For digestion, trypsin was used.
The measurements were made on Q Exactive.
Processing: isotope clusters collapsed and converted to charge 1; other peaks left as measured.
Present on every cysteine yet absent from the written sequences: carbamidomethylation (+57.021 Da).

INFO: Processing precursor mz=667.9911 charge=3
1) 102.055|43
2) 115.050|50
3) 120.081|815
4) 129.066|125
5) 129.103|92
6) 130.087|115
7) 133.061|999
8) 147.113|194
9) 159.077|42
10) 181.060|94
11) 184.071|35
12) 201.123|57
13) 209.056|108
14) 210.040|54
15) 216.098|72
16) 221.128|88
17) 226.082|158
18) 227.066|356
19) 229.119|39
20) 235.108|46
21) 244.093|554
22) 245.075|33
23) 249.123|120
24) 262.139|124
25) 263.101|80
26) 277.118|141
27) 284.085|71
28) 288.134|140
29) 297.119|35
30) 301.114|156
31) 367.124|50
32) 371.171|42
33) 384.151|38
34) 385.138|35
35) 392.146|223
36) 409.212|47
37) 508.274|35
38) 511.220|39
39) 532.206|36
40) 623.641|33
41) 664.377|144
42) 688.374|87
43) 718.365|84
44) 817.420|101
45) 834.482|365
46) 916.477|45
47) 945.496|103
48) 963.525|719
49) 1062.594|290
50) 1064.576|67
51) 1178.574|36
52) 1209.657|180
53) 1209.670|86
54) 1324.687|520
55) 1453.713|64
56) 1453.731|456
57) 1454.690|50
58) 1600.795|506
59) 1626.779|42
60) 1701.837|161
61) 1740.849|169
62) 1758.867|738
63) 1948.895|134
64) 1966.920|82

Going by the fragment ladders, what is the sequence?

For the precursor at m/z 667.9911 in charge state 3+, the neutral mass is 2000.951 Da.

Starting from water plus a proton (19.018), the y series reads from the C-terminus:
y1 147.113: +128.095 = K
y2 262.139: +115.026 = D
y3 409.212: +147.073 = F
y4 508.274: +99.062 = V
y5 664.377: +156.103 = R
y7 834.482: +170.105 = possibly A + V, or G + L/I (order not shown)
y8 963.525: +129.043 = E
y9 1062.594: +99.069 = V
y10 1209.657: +147.063 = F
y11 1324.687: +115.030 = D
y12 1453.731: +129.044 = E
y13 1600.795: +147.064 = F
y14 1701.837: +101.042 = T
y15 1758.867: +57.030 = G
Beyond the last y ion, up to the whole peptide (MH+): 243.09 = possibly D + Q, or E + N, or G + W (order not shown)

Start at 1.007 (a proton) and follow the b series from the N-terminus:
b2 244.093: +243.086 = possibly D + Q, or E + N, or G + W (order not shown)
b3 301.114: +57.021 = G

Sequence with mass gaps: [243.086]GTFEDFVE[170.105]RVFDK.

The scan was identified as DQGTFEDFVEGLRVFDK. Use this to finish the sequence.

The gap of 243.086 is DQ, calculated 243.086.
The gap of 170.105 is GL, calculated 170.106.
Its calculated mass is 2000.948 Da, and the precursor gives 2000.951.

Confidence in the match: 99%
Peak labels: Imm-E at 102.06 | Imm-F at 120.08 | y1-H2O at 129.10 | y1-NH3 at 130.09 | y1 at 147.11 | internal GT at 159.08 | internal VE-CO at 201.12 | a2 at 216.10 | internal TF-CO at 221.13 | b2-H2O at 226.08 | b2-NH3 at 227.07 | internal VE at 229.12 | internal DF-CO at 235.11 | b2 at 244.09 | internal ED at 245.08 | internal TF at 249.12 | y2 at 262.14 | internal DF at 263.10 | internal FE at 277.12 | b3-NH3 at 284.09 | b3 at 301.11 | b4-H2O at 384.15 | b4-NH3 at 385.14 | internal FED at 392.15 | y3 at 409.21 | y4 at 508.27 | b5-NH3 at 532.21 | y5 at 664.38 | y12-H2O^2 at 718.37 | y7 at 834.48 | y8 at 963.53 | y9 at 1062.59 | y10 at 1209.66 | y11 at 1324.69 | y12 at 1453.73 | y13 at 1600.80 | y14 at 1701.84 | y15 at 1758.87